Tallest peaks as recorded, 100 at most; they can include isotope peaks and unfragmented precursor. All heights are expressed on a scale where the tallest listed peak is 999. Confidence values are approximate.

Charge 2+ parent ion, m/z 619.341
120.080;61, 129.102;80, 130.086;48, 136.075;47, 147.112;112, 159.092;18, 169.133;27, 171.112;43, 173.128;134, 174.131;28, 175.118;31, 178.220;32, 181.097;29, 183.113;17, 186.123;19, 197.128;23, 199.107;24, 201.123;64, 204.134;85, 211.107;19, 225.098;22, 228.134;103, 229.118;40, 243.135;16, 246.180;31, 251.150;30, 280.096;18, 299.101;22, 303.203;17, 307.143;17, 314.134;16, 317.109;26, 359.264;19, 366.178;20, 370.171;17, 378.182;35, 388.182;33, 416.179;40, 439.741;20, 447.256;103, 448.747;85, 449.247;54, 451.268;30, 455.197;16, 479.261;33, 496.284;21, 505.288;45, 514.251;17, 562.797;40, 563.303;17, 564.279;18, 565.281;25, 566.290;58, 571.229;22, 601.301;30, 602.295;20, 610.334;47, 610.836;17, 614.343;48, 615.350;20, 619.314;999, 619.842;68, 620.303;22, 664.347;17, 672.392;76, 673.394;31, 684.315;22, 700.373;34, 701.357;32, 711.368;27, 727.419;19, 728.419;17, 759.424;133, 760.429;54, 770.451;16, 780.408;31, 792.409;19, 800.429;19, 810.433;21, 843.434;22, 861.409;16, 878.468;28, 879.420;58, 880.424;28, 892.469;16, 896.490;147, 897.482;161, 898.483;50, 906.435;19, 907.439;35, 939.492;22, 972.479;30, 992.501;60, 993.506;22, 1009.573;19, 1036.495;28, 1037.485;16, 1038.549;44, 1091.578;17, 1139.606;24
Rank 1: DLSSFVTKNVK (0.85); alternatively something else (0.15)
Mods: none; Elemental formula: C55H92N14O18; Explained intensity: 16%; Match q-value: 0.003; Protein: Kinesin-like protein KIF3C (KIF3C, O14782); Position in protein: 179-189; Taxon: Homo sapiens; Observed mass: 1236.667 Da; Order not fixed by the main ion series: D1-L2, S3-K8
Ion assignments: Imm-F at 120.080 | y1-H2O at 129.102 | y1-NH3 at 130.086 | y1 at 147.112 | a2 at 201.123 | b2-H2O at 211.107 | b2 at 229.118 | y2 at 246.180 | b8^2 at 439.741 | y9-H2O^2 at 496.284 | y9^2 at 505.288 | precursor-H2O^2 at 610.334 | precursor-H2O^2 13C at 610.836 | b8 at 878.468 | b9 at 992.501 | b9 13C at 993.506 | y9 at 1009.573 | b10 at 1091.578

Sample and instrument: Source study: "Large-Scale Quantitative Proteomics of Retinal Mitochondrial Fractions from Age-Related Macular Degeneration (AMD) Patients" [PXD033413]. Sample from Homo sapiens. The digesting enzyme was trypsin. Acquisition instrument: Orbitrap Fusion Lumos.